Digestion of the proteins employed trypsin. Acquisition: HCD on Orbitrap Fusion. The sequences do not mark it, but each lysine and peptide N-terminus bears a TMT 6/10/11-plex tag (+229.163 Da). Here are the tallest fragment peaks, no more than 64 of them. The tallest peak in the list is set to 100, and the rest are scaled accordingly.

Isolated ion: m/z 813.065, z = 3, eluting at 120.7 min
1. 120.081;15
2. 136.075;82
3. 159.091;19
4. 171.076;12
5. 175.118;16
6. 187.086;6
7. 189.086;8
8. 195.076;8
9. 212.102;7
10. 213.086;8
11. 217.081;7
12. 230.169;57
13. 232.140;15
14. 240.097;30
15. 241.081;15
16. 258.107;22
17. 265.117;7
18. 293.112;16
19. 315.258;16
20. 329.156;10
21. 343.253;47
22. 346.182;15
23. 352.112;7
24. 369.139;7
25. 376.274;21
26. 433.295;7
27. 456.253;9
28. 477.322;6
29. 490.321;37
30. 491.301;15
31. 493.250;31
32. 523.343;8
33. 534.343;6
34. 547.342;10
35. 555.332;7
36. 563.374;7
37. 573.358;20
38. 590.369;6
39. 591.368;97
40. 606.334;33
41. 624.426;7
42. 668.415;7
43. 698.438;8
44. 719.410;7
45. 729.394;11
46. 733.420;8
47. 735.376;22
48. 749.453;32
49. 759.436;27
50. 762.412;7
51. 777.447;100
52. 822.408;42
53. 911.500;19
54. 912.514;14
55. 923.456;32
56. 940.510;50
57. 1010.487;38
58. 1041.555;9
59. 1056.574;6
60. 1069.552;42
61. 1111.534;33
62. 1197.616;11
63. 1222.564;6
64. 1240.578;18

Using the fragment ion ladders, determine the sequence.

The precursor's neutral mass is 2436.173 Da, given m/z 813.065 and charge 3+.

y-ion series, C-terminus onward, starting at 19.018 (water plus a proton):
y1 175.118: +156.100 = R
y2 232.140: +57.022 = G
y3 346.182: +114.042 = N
y4 493.250: +147.068 = F
y5 606.334: +113.084 = L/I
y6 735.376: +129.042 = E
y7 822.408: +87.032 = S
y8 923.456: +101.048 = T
y9 1010.487: +87.031 = S
y10 1111.534: +101.047 = T
y11 1240.578: +129.044 = E
MH+ minus the last y ion: 1196.60 = residues left unassigned

b fragments, read from the N-terminus, starting with one proton (1.007):
b1 343.253: +342.246 = L/I with the terminal +229.16
b2 490.321: +147.068 = F
b3 591.368: +101.047 = T
b4 777.447: +186.079 = W
b5 940.510: +163.063 = Y
b6 1069.552: +129.042 = E
b7 1197.616: +128.064 = Q

Matched peptide: IFTWYEQETSTSELFNGR. Calculated mass: 2436.180 Da. Note that the steps do not separate L from I.

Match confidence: confident
What each peak is:
* 120.081 = imm. F
* 136.075 = imm. Y
* 159.091 = imm. W
* 171.076 = internal-TS-18
* 175.118 = y1
* 189.086 = internal-TS
* 217.081 = internal-SE
* 230.169 = intact tag
* 232.140 = y2
* 240.097 = internal-EQ-18
* 258.107 = internal-EQ
* 265.117 = internal-YE-28
* 293.112 = internal-YE
* 315.258 = a1
* 329.156 = y3-17
* 343.253 = b1
* 346.182 = y3
* 490.321 = b2
* 493.250 = y4
* 563.374 = a3
* 573.358 = b3-18
* 591.368 = b3
* 606.334 = y5
* 735.376 = y6
* 749.453 = a4
* 759.436 = b4-18
* 777.447 = b4
* 822.408 = y7
* 912.514 = a5
* 923.456 = y8
* 940.510 = b5
* 1010.487 = y9
* 1041.555 = a6
* 1069.552 = b6
* 1111.534 = y10
* 1197.616 = b7
* 1222.564 = y11-18
* 1240.578 = y11